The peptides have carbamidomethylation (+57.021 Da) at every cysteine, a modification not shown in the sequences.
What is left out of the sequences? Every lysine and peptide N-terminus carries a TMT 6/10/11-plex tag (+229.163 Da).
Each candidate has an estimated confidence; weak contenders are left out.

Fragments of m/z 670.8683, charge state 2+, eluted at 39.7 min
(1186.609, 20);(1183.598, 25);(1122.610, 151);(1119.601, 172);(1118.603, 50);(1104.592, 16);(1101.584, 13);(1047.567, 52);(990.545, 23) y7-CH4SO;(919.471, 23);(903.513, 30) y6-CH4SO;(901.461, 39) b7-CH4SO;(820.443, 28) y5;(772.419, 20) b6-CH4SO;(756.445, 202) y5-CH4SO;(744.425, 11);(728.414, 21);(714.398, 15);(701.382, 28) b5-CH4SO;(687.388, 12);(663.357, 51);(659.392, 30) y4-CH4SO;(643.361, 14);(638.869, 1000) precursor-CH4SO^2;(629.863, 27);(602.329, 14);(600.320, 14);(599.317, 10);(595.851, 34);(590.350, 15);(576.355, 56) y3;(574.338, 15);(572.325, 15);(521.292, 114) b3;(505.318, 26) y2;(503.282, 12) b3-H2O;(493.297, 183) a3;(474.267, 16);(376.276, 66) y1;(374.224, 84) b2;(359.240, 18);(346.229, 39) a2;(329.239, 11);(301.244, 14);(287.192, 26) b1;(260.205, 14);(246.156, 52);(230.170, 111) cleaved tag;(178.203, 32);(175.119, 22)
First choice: GSFPM(ox)AEK
ID confidence: 0.99
Alternatives: none
Mass error: +0.7 ppm; Matched intensity: 69%; Bond coverage: 6 of 7; Measured neutral mass: 1339.722 Da

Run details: Derived from Mus musculus. The proteins had been digested by trypsin. Acquisition: HCD on Orbitrap Fusion Lumos.